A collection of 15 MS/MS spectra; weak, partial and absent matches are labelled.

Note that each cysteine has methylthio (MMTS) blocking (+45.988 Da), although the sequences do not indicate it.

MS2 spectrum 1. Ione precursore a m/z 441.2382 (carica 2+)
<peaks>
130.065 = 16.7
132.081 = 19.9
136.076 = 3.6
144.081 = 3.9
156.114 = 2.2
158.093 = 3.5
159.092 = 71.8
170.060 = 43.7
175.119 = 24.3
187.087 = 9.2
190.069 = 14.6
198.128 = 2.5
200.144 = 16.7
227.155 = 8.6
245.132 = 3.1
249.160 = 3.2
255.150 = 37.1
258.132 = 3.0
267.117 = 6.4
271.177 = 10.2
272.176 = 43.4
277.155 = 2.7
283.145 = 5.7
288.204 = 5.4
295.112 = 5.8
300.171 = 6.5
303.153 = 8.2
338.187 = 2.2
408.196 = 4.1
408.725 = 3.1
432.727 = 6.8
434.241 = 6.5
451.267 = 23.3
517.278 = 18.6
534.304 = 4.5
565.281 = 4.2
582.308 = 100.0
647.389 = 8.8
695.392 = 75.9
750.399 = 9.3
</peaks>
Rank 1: none found

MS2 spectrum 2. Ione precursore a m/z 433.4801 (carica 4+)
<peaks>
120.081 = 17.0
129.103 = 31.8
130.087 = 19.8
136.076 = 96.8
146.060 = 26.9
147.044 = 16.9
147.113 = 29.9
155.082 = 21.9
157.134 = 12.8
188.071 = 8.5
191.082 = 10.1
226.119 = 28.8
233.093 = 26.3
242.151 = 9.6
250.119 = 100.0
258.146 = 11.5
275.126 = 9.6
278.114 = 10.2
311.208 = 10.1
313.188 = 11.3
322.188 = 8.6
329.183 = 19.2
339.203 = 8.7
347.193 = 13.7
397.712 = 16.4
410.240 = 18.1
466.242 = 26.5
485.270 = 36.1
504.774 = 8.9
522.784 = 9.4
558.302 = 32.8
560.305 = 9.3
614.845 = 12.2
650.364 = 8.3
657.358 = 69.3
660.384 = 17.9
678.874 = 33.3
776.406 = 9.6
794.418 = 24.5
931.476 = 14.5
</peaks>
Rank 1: no peptide assigned

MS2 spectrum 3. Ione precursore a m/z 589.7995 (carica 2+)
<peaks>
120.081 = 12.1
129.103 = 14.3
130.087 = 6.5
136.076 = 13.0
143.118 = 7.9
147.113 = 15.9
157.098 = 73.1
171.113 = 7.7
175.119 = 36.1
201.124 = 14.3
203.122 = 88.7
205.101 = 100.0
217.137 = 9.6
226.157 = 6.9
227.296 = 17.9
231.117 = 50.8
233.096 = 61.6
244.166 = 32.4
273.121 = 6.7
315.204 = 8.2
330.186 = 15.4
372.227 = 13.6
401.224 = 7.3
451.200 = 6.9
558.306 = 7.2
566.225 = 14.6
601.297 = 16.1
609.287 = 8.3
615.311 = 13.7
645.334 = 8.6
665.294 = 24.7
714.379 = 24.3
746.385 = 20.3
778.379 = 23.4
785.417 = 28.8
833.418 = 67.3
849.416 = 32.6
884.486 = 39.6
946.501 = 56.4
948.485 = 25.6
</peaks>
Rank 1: TMISTSWGAPK (firm, 99%)
What each peak is:
<peaks>
120.081 = 12.1 <?>
129.103 = 14.3 <y1-H2O>
130.087 = 6.5 <y1-NH3>
136.076 = 13.0 <?>
143.118 = 7.9 <?>
147.113 = 15.9 <y1>
157.098 = 73.1 <?>
171.113 = 7.7 <?>
175.119 = 36.1 <?>
201.124 = 14.3 <?>
203.122 = 88.7 <?>
205.101 = 100.0 <a2>
217.137 = 9.6 <?>
226.157 = 6.9 <y2-H2O>
227.296 = 17.9 <?>
231.117 = 50.8 <?>
233.096 = 61.6 <b2>
244.166 = 32.4 <y2>
273.121 = 6.7 <?>
315.204 = 8.2 <y3>
330.186 = 15.4 <?>
372.227 = 13.6 <y4>
401.224 = 7.3 <?>
451.200 = 6.9 <?>
558.306 = 7.2 <y5>
566.225 = 14.6 <?>
601.297 = 16.1 <?>
609.287 = 8.3 <?>
615.311 = 13.7 <?>
645.334 = 8.6 <y6>
665.294 = 24.7 <?>
714.379 = 24.3 <?>
746.385 = 20.3 <y7>
778.379 = 23.4 <?>
785.417 = 28.8 <?>
833.418 = 67.3 <y8>
849.416 = 32.6 <?>
884.486 = 39.6 <?>
946.501 = 56.4 <y9>
948.485 = 25.6 <?>
</peaks>

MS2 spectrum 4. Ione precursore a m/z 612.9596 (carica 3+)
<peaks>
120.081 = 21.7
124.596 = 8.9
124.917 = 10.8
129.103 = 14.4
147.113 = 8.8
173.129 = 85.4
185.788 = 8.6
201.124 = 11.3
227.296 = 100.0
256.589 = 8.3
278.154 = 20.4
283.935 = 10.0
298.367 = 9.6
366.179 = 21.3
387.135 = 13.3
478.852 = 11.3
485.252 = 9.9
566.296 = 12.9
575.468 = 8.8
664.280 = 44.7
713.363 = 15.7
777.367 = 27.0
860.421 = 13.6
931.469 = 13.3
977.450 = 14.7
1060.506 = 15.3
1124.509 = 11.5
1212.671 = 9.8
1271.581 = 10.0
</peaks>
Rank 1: no reliable match

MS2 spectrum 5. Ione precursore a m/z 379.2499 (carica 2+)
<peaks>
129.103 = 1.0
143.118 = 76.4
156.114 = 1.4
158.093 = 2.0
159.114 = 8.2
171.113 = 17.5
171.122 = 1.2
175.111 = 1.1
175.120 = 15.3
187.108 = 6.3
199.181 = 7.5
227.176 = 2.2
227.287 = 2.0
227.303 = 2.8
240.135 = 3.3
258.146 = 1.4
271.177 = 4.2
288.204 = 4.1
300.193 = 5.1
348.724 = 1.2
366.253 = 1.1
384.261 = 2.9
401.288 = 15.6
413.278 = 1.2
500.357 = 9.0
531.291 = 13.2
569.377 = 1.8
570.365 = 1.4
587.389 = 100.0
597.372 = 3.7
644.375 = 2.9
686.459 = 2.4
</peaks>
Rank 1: GLSVLLR (tentative, 40%); GLVSLLR (speculative, 10%); GLVSIIR (speculative, 10%); none of these (tentative, 40%)
What each peak is, assuming the first:
<peaks>
129.103 = 1.0 <?>
143.118 = 76.4 <a2>
156.114 = 1.4 <?>
158.093 = 2.0 <y1-NH3>
159.114 = 8.2 <int. SV-CO>
171.113 = 17.5 <b2>
171.122 = 1.2 <?>
175.111 = 1.1 <?>
175.120 = 15.3 <y1>
187.108 = 6.3 <int. SV>
199.181 = 7.5 <int. LL-CO>
227.176 = 2.2 <int. LL>
227.287 = 2.0 <?>
227.303 = 2.8 <?>
240.135 = 3.3 <b3-H2O>
258.146 = 1.4 <b3>
271.177 = 4.2 <y2-NH3>
288.204 = 4.1 <y2>
300.193 = 5.1 <int. LSV>
348.724 = 1.2 <?>
366.253 = 1.1 <?>
384.261 = 2.9 <y3-NH3>
401.288 = 15.6 <y3>
413.278 = 1.2 <int. LSVL>
500.357 = 9.0 <y4>
531.291 = 13.2 <?>
569.377 = 1.8 <y5-H2O>
570.365 = 1.4 <y5-NH3>
587.389 = 100.0 <y5>
597.372 = 3.7 <?>
644.375 = 2.9 <?>
686.459 = 2.4 <?>
</peaks>

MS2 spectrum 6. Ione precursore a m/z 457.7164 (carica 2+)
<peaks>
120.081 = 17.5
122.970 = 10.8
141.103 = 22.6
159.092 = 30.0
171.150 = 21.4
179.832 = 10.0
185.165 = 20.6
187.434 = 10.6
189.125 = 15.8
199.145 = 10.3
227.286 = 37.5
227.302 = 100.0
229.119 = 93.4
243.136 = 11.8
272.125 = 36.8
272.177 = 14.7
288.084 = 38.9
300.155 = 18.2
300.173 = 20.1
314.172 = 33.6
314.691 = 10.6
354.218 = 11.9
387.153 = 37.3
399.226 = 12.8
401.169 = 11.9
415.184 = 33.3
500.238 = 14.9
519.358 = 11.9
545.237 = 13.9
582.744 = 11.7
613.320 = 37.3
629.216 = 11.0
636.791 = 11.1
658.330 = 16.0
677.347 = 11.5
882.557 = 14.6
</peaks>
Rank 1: unknown

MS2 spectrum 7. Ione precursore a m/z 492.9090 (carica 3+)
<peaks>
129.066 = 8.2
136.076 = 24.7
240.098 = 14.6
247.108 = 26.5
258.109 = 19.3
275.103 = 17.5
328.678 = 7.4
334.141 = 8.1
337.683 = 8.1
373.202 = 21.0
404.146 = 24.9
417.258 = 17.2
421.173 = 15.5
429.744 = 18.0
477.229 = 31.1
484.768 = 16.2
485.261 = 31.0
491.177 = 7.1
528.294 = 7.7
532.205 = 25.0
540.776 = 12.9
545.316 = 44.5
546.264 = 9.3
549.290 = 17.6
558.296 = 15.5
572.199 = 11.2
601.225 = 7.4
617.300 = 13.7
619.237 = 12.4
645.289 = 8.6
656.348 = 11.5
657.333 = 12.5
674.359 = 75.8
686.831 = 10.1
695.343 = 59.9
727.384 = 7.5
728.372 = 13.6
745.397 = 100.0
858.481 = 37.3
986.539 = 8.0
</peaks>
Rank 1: none found

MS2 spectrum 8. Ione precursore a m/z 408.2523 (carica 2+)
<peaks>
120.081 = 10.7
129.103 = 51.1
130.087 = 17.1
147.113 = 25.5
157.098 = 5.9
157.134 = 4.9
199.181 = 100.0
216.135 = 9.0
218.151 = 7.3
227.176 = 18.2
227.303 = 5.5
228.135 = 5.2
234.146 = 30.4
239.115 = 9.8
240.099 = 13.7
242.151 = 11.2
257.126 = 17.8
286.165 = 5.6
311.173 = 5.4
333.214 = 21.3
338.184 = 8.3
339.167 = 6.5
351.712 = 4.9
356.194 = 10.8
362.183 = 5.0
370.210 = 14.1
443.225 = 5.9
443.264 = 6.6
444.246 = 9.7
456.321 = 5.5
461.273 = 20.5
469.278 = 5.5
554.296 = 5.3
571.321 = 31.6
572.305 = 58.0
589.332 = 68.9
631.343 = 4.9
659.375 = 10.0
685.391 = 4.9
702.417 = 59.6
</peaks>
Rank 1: LLQQVSK (firm, 98%)
What each peak is:
<peaks>
120.081 = 10.7 <?>
129.103 = 51.1 <y1-H2O>
130.087 = 17.1 <y1-NH3>
147.113 = 25.5 <y1>
157.098 = 5.9 <?>
157.134 = 4.9 <?>
199.181 = 100.0 <a2>
216.135 = 9.0 <y2-H2O>
218.151 = 7.3 <?>
227.176 = 18.2 <b2>
227.303 = 5.5 <?>
228.135 = 5.2 <int. QV>
234.146 = 30.4 <y2>
239.115 = 9.8 <?>
240.099 = 13.7 <?>
242.151 = 11.2 <int. LQ>
257.126 = 17.8 <int. QQ>
286.165 = 5.6 <y5-H2O++>
311.173 = 5.4 <?>
333.214 = 21.3 <y3>
338.184 = 8.3 <?>
339.167 = 6.5 <?>
351.712 = 4.9 <y6++>
356.194 = 10.8 <int. QQV>
362.183 = 5.0 <?>
370.210 = 14.1 <int. LQQ>
443.225 = 5.9 <int. QQVS>
443.264 = 6.6 <y4-H2O>
444.246 = 9.7 <y4-NH3>
456.321 = 5.5 <?>
461.273 = 20.5 <y4>
469.278 = 5.5 <int. LQQV>
554.296 = 5.3 <?>
571.321 = 31.6 <y5-H2O>
572.305 = 58.0 <y5-NH3>
589.332 = 68.9 <y5>
631.343 = 4.9 <?>
659.375 = 10.0 <?>
685.391 = 4.9 <y6-NH3>
702.417 = 59.6 <y6>
</peaks>

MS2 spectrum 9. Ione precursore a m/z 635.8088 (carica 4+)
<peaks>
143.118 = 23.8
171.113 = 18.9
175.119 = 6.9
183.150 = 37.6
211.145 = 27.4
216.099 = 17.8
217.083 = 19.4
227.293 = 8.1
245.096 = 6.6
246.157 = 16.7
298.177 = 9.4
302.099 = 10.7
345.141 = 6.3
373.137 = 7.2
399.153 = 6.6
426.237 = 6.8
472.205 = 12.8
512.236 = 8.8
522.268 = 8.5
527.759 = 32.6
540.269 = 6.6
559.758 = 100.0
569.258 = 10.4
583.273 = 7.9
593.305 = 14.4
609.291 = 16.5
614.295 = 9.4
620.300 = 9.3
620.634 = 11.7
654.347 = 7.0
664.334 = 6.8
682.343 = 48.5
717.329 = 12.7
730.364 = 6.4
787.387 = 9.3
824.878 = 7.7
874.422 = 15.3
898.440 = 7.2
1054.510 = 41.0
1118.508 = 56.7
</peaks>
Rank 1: not identified

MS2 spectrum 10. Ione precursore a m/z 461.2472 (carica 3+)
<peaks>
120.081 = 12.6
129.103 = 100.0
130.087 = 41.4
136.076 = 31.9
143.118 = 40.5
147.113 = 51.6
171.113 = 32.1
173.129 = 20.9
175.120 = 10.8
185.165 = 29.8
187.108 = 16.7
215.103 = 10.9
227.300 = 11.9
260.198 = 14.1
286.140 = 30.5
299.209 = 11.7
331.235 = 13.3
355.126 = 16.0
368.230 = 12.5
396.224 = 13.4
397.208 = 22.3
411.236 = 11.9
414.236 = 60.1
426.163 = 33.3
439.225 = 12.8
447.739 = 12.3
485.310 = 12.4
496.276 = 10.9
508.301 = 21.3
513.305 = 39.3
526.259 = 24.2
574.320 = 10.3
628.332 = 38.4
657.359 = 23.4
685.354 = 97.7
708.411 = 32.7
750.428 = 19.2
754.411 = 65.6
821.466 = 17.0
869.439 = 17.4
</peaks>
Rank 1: no peptide assigned

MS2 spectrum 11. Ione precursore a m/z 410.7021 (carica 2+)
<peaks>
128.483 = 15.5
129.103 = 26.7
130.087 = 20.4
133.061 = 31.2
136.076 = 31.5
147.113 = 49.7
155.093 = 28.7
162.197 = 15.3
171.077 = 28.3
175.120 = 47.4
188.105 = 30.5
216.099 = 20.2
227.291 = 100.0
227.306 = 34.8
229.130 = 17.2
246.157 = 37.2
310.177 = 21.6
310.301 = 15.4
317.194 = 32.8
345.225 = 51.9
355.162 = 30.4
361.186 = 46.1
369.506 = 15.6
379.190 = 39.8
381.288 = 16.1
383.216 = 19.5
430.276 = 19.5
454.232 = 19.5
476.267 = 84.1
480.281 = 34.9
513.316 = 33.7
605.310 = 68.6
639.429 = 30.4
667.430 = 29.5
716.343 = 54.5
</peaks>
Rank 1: NTEMVAR (good, 95%)
What each peak is:
<peaks>
128.483 = 15.5 <?>
129.103 = 26.7 <?>
130.087 = 20.4 <?>
133.061 = 31.2 <?>
136.076 = 31.5 <?>
147.113 = 49.7 <?>
155.093 = 28.7 <?>
162.197 = 15.3 <?>
171.077 = 28.3 <?>
175.120 = 47.4 <y1>
188.105 = 30.5 <a2>
216.099 = 20.2 <b2>
227.291 = 100.0 <?>
227.306 = 34.8 <?>
229.130 = 17.2 <y2-NH3>
246.157 = 37.2 <y2>
310.177 = 21.6 <?>
310.301 = 15.4 <?>
317.194 = 32.8 <?>
345.225 = 51.9 <y3>
355.162 = 30.4 <?>
361.186 = 46.1 <?>
369.506 = 15.6 <?>
379.190 = 39.8 <?>
381.288 = 16.1 <?>
383.216 = 19.5 <?>
430.276 = 19.5 <?>
454.232 = 19.5 <?>
476.267 = 84.1 <y4>
480.281 = 34.9 <?>
513.316 = 33.7 <?>
605.310 = 68.6 <y5>
639.429 = 30.4 <?>
667.430 = 29.5 <?>
716.343 = 54.5 <?>
</peaks>

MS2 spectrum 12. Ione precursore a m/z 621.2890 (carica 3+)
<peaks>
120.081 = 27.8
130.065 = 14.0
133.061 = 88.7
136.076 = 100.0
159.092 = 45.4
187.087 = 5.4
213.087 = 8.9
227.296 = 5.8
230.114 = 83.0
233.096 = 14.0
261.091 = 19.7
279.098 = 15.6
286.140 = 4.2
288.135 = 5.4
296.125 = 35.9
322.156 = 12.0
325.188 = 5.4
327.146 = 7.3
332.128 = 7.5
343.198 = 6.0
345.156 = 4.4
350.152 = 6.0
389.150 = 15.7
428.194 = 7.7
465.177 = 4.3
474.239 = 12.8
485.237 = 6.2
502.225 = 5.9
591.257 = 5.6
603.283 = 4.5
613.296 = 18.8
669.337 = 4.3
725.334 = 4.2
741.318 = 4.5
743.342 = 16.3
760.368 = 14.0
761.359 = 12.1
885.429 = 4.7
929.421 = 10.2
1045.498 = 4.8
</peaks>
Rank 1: none found

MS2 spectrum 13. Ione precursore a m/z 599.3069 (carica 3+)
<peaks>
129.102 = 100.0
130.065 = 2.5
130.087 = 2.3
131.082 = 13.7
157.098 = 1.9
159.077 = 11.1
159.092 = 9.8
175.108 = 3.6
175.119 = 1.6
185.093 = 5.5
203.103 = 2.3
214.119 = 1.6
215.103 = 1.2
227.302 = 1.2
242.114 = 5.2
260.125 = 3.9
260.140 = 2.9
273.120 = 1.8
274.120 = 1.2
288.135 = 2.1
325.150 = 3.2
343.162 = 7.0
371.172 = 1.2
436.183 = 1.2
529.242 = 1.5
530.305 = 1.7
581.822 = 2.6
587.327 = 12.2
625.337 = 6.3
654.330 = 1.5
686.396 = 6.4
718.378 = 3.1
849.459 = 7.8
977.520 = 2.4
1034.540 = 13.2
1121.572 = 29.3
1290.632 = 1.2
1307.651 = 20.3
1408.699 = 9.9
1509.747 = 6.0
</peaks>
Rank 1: no reliable match

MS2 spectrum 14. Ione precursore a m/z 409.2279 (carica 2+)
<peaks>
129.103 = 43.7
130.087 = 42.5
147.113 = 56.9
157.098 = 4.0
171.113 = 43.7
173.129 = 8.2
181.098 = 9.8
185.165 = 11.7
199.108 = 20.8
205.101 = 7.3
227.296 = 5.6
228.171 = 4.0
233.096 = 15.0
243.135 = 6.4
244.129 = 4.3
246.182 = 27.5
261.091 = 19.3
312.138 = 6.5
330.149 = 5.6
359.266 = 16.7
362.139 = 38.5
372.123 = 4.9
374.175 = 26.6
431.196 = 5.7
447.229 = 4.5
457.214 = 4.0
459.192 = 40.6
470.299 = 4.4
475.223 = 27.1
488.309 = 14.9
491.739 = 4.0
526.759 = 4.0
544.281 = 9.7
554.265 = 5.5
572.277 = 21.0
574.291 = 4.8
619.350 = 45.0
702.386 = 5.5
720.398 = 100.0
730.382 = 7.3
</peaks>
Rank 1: PTMELVK (good, 90%)
What each peak is:
<peaks>
129.103 = 43.7 <y1-H2O>
130.087 = 42.5 <y1-NH3>
147.113 = 56.9 <y1>
157.098 = 4.0 <?>
171.113 = 43.7 <a2>
173.129 = 8.2 <?>
181.098 = 9.8 <b2-H2O>
185.165 = 11.7 <?>
199.108 = 20.8 <b2>
205.101 = 7.3 <int. TM-CO>
227.296 = 5.6 <?>
228.171 = 4.0 <y2-H2O>
233.096 = 15.0 <int. TM>
243.135 = 6.4 <int. EL>
244.129 = 4.3 <?>
246.182 = 27.5 <y2>
261.091 = 19.3 <int. ME>
312.138 = 6.5 <b3-H2O>
330.149 = 5.6 <b3>
359.266 = 16.7 <y3>
362.139 = 38.5 <int. TME>
372.123 = 4.9 <?>
374.175 = 26.6 <int. MEL>
431.196 = 5.7 <a4>
447.229 = 4.5 <?>
457.214 = 4.0 <?>
459.192 = 40.6 <b4>
470.299 = 4.4 <y4-H2O>
475.223 = 27.1 <int. TMEL>
488.309 = 14.9 <y4>
491.739 = 4.0 <?>
526.759 = 4.0 <?>
544.281 = 9.7 <a5>
554.265 = 5.5 <b5-H2O>
572.277 = 21.0 <b5>
574.291 = 4.8 <?>
619.350 = 45.0 <y5>
702.386 = 5.5 <y6-H2O>
720.398 = 100.0 <y6>
730.382 = 7.3 <?>
</peaks>

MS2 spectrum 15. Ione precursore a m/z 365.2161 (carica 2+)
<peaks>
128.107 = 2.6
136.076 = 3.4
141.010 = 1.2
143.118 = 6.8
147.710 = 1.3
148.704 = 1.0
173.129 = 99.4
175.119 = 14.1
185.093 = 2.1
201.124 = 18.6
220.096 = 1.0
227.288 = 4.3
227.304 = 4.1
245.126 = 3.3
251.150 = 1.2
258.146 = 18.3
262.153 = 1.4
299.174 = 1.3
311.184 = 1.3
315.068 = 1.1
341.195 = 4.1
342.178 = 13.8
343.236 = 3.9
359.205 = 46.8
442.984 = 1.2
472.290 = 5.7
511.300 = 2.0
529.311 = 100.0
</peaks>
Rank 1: ISGISPR (tentative, 50%); ISGIPSR (speculative, 5%); none of these (tentative, 45%)
The order of two neighbouring residues is in doubt.
What each peak is, assuming the first:
<peaks>
128.107 = 2.6 <?>
136.076 = 3.4 <?>
141.010 = 1.2 <?>
143.118 = 6.8 <?>
147.710 = 1.3 <?>
148.704 = 1.0 <?>
173.129 = 99.4 <a2>
175.119 = 14.1 <y1>
185.093 = 2.1 <int. SP>
201.124 = 18.6 <b2>
220.096 = 1.0 <?>
227.288 = 4.3 <?>
227.304 = 4.1 <?>
245.126 = 3.3 <?>
251.150 = 1.2 <?>
258.146 = 18.3 <b3>
262.153 = 1.4 <?>
299.174 = 1.3 <?>
311.184 = 1.3 <?>
315.068 = 1.1 <?>
341.195 = 4.1 <y3-H2O>
342.178 = 13.8 <y3-NH3>
343.236 = 3.9 <?>
359.205 = 46.8 <y3>
442.984 = 1.2 <?>
472.290 = 5.7 <y4>
511.300 = 2.0 <y5-H2O>
529.311 = 100.0 <y5>
</peaks>

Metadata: Organism(s): Arabidopsis thaliana. Experimental condition: strain: Col-0; material: seedlings, 7-day-old; extract: streptavidin pull-down of biotinylated proteins, on-bead trypsin digest. Digestion protease: trypsin. Measured on Orbitrap Exploris 480 (HCD).